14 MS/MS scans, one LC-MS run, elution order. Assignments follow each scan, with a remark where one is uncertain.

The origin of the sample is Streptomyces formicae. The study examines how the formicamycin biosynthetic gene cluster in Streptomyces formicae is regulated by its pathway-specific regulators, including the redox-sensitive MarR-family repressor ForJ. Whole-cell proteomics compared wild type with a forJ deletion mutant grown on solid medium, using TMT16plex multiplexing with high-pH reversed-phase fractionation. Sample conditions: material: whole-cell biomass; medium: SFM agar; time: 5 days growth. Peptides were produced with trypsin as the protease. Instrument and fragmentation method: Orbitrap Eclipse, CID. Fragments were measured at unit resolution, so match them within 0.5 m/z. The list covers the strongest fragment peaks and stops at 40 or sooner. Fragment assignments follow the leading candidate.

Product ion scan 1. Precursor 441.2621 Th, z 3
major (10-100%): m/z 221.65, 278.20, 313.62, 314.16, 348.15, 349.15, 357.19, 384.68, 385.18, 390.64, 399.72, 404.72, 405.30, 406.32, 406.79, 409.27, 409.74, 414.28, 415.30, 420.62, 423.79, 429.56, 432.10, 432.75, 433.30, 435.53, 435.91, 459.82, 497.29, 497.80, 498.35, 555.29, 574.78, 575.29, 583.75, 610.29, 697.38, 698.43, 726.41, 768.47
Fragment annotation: nothing assigned
Leading candidate: unidentified

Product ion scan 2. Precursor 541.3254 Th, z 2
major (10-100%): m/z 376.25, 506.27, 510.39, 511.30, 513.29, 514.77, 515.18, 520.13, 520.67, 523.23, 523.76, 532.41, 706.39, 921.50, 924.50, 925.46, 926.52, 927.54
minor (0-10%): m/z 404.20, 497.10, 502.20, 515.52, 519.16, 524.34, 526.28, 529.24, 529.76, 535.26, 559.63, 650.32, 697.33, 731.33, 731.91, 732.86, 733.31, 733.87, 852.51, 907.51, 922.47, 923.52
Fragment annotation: y6 = 706.39, b1 +(tmtpro)-A = 376.25, b4 +PHS = 697.33, b6 +PL = 907.51, precursor-H2O^2+ = 532.41
Leading candidate: (tmtpro)-APHSPLR [unlikely]

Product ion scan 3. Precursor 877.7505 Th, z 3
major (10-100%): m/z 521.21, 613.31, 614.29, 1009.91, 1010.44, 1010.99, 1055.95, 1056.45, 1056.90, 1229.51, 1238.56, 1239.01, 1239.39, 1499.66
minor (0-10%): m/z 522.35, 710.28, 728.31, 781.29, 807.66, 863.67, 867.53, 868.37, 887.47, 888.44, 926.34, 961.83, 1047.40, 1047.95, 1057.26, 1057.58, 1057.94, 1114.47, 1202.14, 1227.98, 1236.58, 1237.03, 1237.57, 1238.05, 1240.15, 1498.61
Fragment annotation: y7 = 613.31, y8 +D = 728.31, y11 +TER = 1114.47, y18^2+ = 926.34, y20^2+ +PY = 1056.45, b2 +(tmtpro)-TD = 521.21, b4 +PY = 781.29, b15^2+ = 1010.44, b21^2+ = 1229.51, y8-H2O = 710.28, y9-NH3 = 867.53, y17-H2O^2+ = 868.37, b11-H2O = 1499.66, b2 M+1 = 522.35, y7 M+1 = 614.29
Leading candidate: (tmtpro)-TDPYPC(cam)ASTGYTERDGGAGPVR [probable]
Matched intensity: 53%; Bonds covered: 6 of 21; Protein match: phosphoserine phosphatase (KY5_1405c, A0A291Q4J3)

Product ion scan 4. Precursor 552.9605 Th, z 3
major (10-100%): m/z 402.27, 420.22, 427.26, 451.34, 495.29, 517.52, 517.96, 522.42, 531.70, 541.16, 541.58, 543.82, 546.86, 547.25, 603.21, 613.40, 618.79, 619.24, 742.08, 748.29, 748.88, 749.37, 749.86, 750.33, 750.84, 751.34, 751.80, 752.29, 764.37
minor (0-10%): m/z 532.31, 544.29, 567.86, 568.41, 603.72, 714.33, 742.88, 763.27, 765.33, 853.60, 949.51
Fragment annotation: nothing assigned
Leading candidate: none found

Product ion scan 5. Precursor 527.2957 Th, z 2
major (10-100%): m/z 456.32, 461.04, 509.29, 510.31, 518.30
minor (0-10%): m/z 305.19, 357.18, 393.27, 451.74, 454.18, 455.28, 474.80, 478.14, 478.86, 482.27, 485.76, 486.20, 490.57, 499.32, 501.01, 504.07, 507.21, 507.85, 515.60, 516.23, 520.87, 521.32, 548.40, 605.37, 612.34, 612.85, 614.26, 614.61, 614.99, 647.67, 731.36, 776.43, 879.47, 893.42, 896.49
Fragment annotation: y3 +AFR = 393.27, b2 +(tmtpro)-MA = 507.21, b6 = 879.47, y2-NH3 = 305.19, precursor-H2O^2+ = 518.30
Leading candidate: (tmtpro)-MAGPAFR [likely]

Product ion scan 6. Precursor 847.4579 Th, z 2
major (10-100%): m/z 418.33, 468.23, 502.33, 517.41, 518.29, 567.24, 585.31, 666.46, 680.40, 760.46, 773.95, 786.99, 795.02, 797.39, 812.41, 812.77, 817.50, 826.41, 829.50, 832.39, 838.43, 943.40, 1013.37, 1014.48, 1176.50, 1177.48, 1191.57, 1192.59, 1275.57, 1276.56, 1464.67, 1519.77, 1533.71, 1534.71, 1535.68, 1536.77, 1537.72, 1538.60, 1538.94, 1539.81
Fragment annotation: nothing assigned
Leading candidate: no confident match

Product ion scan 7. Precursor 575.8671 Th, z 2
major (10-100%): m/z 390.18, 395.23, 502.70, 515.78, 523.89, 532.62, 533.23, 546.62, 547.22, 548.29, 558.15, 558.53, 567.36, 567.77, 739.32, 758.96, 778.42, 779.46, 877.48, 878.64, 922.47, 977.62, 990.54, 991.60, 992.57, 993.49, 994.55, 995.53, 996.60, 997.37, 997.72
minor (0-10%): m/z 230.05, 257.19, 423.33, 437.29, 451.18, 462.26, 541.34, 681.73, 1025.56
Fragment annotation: y7^2+ = 395.23, b5 = 778.42, b6 +V = 877.48, y2-NH3 = 257.19
Leading candidate: (tmtpro)-GVFIGVVR [possible]

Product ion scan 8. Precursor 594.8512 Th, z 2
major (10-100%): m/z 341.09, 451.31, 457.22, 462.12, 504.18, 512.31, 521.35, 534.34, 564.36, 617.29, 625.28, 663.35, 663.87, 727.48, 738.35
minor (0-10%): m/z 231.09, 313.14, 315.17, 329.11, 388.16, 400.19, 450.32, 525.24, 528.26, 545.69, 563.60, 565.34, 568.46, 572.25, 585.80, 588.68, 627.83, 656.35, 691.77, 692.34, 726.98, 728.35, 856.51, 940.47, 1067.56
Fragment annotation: nothing assigned
Leading candidate: no peptide assigned

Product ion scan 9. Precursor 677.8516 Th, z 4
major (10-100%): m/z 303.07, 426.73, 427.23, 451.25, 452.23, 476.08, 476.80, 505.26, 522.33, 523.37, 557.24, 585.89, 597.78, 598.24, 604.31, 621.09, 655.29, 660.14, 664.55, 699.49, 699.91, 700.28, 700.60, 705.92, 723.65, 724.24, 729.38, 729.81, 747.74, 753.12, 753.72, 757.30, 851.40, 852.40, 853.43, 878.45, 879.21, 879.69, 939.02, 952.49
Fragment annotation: nothing assigned
Leading candidate: none found

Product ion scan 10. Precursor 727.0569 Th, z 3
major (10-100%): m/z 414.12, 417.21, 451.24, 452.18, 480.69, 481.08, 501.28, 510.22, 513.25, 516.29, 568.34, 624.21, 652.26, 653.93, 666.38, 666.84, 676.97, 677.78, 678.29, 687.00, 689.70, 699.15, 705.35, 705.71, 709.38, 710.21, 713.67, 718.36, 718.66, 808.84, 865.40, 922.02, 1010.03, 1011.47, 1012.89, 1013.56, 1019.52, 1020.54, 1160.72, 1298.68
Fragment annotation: y3 +LYR = 451.24, y9 = 1019.52, y9^2+ = 510.22, b8^2+ = 516.29, b9 +E = 1160.72, b14^2+ = 808.84, b15^2+ +I = 865.40, b8-H2O = 1013.56, y9 M+1 = 1020.54
Leading candidate: (tmtpro)-GLVEEAGAEPETGAILYR [possible]

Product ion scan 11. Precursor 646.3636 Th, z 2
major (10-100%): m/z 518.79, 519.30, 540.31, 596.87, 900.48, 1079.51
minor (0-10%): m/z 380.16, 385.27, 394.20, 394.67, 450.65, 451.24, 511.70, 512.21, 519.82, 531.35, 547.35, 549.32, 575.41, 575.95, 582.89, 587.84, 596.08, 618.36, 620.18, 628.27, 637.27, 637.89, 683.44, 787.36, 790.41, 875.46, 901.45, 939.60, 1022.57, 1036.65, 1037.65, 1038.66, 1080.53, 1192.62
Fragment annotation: nothing assigned
Leading candidate: no peptide assigned

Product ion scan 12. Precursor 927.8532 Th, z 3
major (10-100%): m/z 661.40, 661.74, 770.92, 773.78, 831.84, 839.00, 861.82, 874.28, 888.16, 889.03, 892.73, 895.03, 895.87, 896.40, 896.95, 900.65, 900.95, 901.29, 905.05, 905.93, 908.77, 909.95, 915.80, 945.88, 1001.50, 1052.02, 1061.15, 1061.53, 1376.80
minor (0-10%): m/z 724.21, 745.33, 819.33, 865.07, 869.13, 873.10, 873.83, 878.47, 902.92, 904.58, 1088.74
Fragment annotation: nothing assigned
Leading candidate: unknown

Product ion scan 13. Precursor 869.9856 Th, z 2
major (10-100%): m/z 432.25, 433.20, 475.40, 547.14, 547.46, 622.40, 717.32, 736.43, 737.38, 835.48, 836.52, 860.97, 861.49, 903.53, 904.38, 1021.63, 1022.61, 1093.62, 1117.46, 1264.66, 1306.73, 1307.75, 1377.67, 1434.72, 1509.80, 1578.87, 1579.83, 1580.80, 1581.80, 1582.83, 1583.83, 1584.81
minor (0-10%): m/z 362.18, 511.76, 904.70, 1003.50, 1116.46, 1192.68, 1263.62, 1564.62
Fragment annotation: nothing assigned
Leading candidate: unidentified

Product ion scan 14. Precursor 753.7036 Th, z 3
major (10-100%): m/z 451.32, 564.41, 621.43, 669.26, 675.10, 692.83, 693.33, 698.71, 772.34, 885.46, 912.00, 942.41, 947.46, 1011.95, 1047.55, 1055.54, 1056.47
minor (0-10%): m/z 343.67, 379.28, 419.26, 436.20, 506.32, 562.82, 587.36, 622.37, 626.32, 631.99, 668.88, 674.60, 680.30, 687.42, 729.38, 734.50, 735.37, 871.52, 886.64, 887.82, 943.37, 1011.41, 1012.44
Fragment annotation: nothing assigned
Leading candidate: unknown